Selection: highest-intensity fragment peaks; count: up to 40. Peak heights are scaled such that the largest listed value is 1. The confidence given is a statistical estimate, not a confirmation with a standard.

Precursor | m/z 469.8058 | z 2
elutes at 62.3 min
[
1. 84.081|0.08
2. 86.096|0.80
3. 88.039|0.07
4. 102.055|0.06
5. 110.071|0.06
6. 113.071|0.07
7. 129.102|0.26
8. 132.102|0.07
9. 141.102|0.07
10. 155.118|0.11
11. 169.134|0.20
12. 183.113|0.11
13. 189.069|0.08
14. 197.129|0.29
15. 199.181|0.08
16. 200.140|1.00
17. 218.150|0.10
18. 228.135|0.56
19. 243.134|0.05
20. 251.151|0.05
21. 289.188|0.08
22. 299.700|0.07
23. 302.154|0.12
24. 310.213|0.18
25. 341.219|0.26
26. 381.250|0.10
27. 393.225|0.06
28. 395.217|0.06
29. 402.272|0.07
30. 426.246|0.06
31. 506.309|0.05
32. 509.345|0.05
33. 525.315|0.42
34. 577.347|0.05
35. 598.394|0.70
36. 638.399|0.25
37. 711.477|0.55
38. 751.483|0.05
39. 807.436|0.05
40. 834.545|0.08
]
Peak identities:
218.150 y2+ +KA
289.188 y3+ +A
402.272 y4+ +I
598.394 y6+ +PV
299.700 y6++
711.477 y7+ +I
228.135 b2+ +NI
341.219 b3+ +I
200.140 a2+
169.134 internal PV-CO
197.129 internal PV
310.213 internal IPV
381.250 internal PVIA
509.345 internal PVIAK
84.081 imm. K-NH3
86.096 imm. L/I
Candidate peptides: {"NIIPVIAKA": "99%"}
Mods: none
Monoisotopic mass: 937.5961 Da
Error: +1.1 ppm
Intensity explained: 68%
Backbone bonds with an ion: 5 of 8
Observed mass: 937.597 Da
Stretches of unproven order: N1-I2, P4-V5, K8-A9

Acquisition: Species sampled: Homo sapiens. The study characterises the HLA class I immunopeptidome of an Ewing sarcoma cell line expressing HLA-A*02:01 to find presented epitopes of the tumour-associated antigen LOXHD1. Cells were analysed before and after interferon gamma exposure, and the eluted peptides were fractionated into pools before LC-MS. Conditions of this sample: run type: fraction series; strain: SK-N-MC expressing HLA-A*02:01; material: cells; health: Ewing sarcoma; treatment: interferon gamma; dose: 100 IU/mL; time: 24 h; extract: HLA class I peptides (bb7.2 immunoprecipitation); fraction: 1. These peptides were analyzed without prior protease digestion. The instrument was Orbitrap Fusion, and the fragmentation method was HCD.